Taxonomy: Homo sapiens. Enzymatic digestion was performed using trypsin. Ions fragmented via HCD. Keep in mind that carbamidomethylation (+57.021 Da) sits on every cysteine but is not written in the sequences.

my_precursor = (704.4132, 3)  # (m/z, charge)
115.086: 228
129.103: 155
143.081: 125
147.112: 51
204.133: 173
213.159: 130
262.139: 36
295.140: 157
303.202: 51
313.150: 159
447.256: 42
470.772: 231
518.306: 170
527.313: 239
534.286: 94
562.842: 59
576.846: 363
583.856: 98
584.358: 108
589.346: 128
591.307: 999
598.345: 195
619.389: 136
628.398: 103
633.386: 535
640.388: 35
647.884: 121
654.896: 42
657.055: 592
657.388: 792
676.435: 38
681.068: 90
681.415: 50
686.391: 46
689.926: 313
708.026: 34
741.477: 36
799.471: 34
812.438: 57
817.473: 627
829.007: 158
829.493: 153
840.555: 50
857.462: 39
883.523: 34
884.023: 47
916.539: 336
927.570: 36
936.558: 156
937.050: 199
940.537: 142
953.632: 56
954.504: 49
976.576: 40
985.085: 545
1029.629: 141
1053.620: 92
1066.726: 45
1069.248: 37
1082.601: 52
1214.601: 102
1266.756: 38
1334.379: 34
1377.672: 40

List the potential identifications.
AAPSQPRVFKLVLLGSGSVGK (0.99)

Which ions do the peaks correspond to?
147.112: y1 | 204.133: y2 | 303.202: y3 | 447.256: y5 | 534.286: y6 | 591.307: y7 | 817.473: y9 | 916.539: y10 | 1029.629: y11 | 829.007: y16++ | 936.558: y18++ | 985.085: y19++ | 657.055: y19+++ | 143.081: b2 | 954.504: b9 | 1082.601: b10 | 598.345: b11++ | 647.884: b12++ | 129.103: y1-H2O | 686.391: y8-H2O | 799.471: y9-H2O | 884.023: y17-H2O++ | 976.576: y19-NH3++ | 589.346: b11-H2O++ | 115.086: a2 | 213.159: internal LV | 295.140: internal PSQ-H2O | 313.150: internal PSQ | 741.477: internal PRVFKL | 657.388: y19+++ M+1